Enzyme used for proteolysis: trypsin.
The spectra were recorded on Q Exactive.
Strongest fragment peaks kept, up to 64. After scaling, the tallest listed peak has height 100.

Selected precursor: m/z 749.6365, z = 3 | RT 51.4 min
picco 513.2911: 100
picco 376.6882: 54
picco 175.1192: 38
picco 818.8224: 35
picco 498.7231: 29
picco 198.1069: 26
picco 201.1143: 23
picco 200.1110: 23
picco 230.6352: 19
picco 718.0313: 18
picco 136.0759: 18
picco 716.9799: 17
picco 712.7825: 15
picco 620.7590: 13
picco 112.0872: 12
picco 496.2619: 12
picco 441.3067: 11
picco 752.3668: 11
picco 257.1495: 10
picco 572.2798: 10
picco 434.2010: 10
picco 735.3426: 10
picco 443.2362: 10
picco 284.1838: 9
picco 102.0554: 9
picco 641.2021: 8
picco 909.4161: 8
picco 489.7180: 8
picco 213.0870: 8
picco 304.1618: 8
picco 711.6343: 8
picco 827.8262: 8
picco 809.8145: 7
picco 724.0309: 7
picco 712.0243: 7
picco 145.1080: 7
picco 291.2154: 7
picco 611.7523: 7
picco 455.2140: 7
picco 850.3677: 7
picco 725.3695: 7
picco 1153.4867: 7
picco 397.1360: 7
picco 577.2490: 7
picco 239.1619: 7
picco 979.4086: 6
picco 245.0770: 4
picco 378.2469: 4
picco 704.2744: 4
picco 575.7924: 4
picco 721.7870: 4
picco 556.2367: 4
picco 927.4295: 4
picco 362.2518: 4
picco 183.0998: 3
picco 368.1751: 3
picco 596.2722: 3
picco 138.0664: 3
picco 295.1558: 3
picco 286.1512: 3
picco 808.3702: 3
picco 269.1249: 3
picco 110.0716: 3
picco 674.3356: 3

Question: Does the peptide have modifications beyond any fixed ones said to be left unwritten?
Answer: Yes. Mods: an iTRAQ 4-plex tag on the N-terminus and phosphorylation on S6.

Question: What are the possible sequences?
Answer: (+144.10)-RPDPDS(+79.97)DEDEDYERER
Confidence: 99%

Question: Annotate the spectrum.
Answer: {"b3": 513.2911, "y5++": 376.6882, "y1": 175.1192, "y13-H3PO4++": 818.8224, "y7++": 498.7231, "y3++": 230.6352, "imm. Y": 136.0759, "precursor-H3PO4+++": 716.9799, "y11-H3PO4++": 712.7825, "y9++": 620.7590, "imm. R-NH3": 112.0872, "b3-NH3": 496.2619, "y5": 752.3668, "b3++": 257.1495, "y4-NH3": 572.2798, "y6++": 434.2010, "y5-NH3": 735.3426, "y3-NH3": 443.2362, "imm. E": 102.0554, "b7-H3PO4": 909.4161, "y7-H2O++": 489.7180, "int(PD)": 213.0870, "y2": 304.1618, "intact tag": 145.1080, "y9-H2O++": 611.7523, "b7-H3PO4++": 455.2140, "y6-NH3": 850.3677, "b5": 725.3695, "b9-H3PO4": 1153.4867, "b9-H3PO4++": 577.2490, "y7-NH3": 979.4086, "int(DE)": 245.0770, "y8++": 556.2367, "y5-NH3++": 368.1751, "y4++": 295.1558, "y2-H2O": 286.1512}